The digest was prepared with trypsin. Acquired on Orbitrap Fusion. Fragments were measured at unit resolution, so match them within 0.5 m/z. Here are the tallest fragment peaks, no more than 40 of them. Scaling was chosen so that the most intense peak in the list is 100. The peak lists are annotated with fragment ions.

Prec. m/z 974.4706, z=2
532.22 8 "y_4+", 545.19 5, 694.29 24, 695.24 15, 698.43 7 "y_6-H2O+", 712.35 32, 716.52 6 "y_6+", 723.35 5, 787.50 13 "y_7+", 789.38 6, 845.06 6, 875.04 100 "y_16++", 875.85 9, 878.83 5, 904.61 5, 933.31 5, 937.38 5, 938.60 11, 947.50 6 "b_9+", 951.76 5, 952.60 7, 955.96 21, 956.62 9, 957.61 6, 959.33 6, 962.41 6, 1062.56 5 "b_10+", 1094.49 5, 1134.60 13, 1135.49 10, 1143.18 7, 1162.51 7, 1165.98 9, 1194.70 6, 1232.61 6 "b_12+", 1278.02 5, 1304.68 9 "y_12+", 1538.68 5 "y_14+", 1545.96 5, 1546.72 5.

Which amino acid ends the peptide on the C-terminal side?
Arginine, i.e. R.

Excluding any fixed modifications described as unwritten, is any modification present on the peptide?
Yes. Present: oxidation on M6.

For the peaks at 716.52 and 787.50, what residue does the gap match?
The spacing comes out at 70.98. That corresponds to alanine (A), residue mass 71.04.

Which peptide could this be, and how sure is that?
* AQPISM[Oxidation]SESDVAALEVER (99%)

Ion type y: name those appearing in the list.
y4, y6, y7, y12, y14 and y16.

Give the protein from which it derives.
Methenyltetrahydrofolate synthase domain-containing protein (KP509_27G024200, A0A8T2RH67), residues 57 to 74.

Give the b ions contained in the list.
b9, b10 and b12.